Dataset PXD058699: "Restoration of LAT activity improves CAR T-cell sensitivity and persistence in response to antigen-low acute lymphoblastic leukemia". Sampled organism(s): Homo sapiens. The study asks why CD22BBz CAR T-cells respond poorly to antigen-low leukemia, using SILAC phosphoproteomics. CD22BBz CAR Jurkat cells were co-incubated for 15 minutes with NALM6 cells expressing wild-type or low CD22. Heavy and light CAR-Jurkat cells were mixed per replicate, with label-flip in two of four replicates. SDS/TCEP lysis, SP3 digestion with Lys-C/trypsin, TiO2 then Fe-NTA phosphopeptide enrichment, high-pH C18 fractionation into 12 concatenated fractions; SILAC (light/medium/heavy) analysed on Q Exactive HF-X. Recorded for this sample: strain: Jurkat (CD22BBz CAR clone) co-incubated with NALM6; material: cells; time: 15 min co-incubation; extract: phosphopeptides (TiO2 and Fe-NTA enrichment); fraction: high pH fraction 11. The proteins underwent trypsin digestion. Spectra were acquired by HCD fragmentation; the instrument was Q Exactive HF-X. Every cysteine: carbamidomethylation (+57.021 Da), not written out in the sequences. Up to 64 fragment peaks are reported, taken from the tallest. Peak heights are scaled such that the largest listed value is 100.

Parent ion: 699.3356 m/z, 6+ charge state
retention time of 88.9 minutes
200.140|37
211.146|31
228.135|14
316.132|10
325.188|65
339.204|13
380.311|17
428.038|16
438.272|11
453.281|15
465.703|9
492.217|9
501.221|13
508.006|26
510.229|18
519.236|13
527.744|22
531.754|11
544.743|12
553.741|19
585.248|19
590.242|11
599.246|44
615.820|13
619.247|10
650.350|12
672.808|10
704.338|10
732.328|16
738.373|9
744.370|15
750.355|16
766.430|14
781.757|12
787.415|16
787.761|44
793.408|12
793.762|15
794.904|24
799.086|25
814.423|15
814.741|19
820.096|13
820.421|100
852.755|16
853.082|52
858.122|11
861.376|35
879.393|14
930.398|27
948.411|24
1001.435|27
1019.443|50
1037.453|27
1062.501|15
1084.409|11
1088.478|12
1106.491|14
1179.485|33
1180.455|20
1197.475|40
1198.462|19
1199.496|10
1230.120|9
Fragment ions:
325.188: PLN internal
339.204: PLQ internal
380.311: y3+
438.272: PLNL internal
453.281: y7++
510.229: b10-H2O++
519.236: b10++
590.242: b11-H2O++
599.246: b11++
619.247: b6-H2O+
732.328: b7-H2O+
750.355: b7+
853.082: y21+++
861.376: b8-H2O+
879.393: b8+
948.411: b26+++
1019.443: b10-H2O+
1037.453: b10+
1179.485: b11-H2O+
1197.475: b11+
1230.120: y21-H3PO4++
Best hit: EGPTDHLESACPLNLPLQNNHTAADM(ox)YLS(ph)PVR(+6)S(ph)PK(+4)K(+4)
Est. probability: 45%
Runners-up: EGPTDHLESACPLNLPLQNNHT(ph)AADM(ox)YLSPVR(+6)S(ph)PK(+4)K(+4) [10%]; EGPTDHLESACPLNLPLQNNHTAADM(ox)Y(ph)LSPVR(+6)S(ph)PK(+4)K(+4) [5%]